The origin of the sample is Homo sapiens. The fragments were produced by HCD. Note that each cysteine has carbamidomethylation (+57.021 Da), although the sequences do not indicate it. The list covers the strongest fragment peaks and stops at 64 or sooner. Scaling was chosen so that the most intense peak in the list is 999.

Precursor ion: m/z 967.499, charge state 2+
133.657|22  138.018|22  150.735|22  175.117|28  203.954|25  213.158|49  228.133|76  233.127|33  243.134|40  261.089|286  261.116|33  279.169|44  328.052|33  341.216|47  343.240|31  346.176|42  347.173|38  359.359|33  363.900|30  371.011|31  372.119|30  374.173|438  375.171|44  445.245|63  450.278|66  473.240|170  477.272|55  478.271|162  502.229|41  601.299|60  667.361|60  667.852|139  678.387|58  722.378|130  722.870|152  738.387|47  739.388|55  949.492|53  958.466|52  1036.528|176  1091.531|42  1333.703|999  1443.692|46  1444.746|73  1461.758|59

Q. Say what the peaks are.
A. y1 = 175.117; int(LV) = 213.158; int(VQ) = 228.133; int(EL) = 243.134; b2 = 261.089; int(LVQ) = 341.216; a3 = 346.176; b3 = 374.173; a4 = 445.245; y3 = 450.278; b4 = 473.240; b5 = 601.299; y12(2+) = 667.361; y5 = 678.387; y13-18(2+) = 722.378; y13-17(2+) = 722.870; y8 = 949.492; y9 = 1036.528; y12 = 1333.703; y13-17 = 1444.746; y13 = 1461.758

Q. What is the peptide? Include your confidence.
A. MELVQPSISGVDLDKFR - 99%

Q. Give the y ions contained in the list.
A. y1, y3, y5, y8, y9, y12 and y13.

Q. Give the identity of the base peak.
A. The signal at m/z 1333.703 corresponds to y12, namely the last 12 residues (PSISGVDLDKFR), charge 1+.